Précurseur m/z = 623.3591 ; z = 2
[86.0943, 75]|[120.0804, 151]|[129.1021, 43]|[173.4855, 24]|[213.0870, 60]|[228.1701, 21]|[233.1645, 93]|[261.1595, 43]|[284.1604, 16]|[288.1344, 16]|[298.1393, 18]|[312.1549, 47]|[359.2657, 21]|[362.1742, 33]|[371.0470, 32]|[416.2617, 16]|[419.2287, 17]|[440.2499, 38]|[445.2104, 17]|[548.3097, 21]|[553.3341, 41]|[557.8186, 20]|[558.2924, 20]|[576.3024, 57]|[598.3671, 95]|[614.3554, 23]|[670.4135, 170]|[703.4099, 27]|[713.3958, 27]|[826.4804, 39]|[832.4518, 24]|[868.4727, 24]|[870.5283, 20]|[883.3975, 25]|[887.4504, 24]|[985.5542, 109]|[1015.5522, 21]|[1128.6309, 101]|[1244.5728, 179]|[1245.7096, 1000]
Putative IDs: {"FLDSLPDVKIV": "99%"}
PTMs: none | Elemental formula: C59H96N12O17 | Precursor error: +1.6 ppm | Explained intensity: 73% | Bond coverage: 6 of 10 | Protein: UDP-N-acetylglucosamine--peptide N-acetylglucosaminyltransferase 110 kDa subunit (OGT, O15294) | Species: Homo sapiens | Measured neutral mass: 1244.704 Da | Stretches of unproven order: F1-L2, S4-L5, P6-V8
Explained peaks:
[86.0943, 75] [L/I immonium]|[120.0804, 151] [F immonium]|[129.1021, 43] [unknown]|[173.4855, 24] [unknown]|[213.0870, 60] [unknown]|[228.1701, 21] [unknown]|[233.1645, 93] [a2+]|[261.1595, 43] [b2+]|[284.1604, 16] [unknown]|[288.1344, 16] [unknown]|[298.1393, 18] [unknown]|[312.1549, 47] [PDV internal]|[359.2657, 21] [y3+]|[362.1742, 33] [unknown]|[371.0470, 32] [unknown]|[416.2617, 16] [unknown]|[419.2287, 17] [unknown]|[440.2499, 38] [PDVK internal]|[445.2104, 17] [b4-H2O+]|[548.3097, 21] [a5+]|[553.3341, 41] [PDVKI internal]|[557.8186, 20] [unknown]|[558.2924, 20] [b5-H2O+]|[576.3024, 57] [b5+]|[598.3671, 95] [unknown]|[614.3554, 23] [precursor-H2O++]|[670.4135, 170] [y6+]|[703.4099, 27] [unknown]|[713.3958, 27] [unknown]|[826.4804, 39] [unknown]|[832.4518, 24] [unknown]|[868.4727, 24] [unknown]|[870.5283, 20] [y8+]|[883.3975, 25] [unknown]|[887.4504, 24] [b8+]|[985.5542, 109] [y9+]|[1015.5522, 21] [b9+]|[1128.6309, 101] [b10+]|[1244.5728, 179] [unknown]|[1245.7096, 1000] [precursor+]

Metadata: The sample originates from Homo sapiens. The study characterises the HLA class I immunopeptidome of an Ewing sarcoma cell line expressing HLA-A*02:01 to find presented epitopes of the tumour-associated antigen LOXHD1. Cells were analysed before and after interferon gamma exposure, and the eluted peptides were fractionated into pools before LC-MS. The sample: run type: fraction series; strain: SK-N-MC expressing HLA-A*02:01; material: cells; health: Ewing sarcoma; treatment: untreated; extract: HLA class I peptides (bb7.2 immunoprecipitation); fraction: 3. The analysis was done without digesting the sample with a protease. Tandem mass spectra were obtained on Orbitrap Fusion.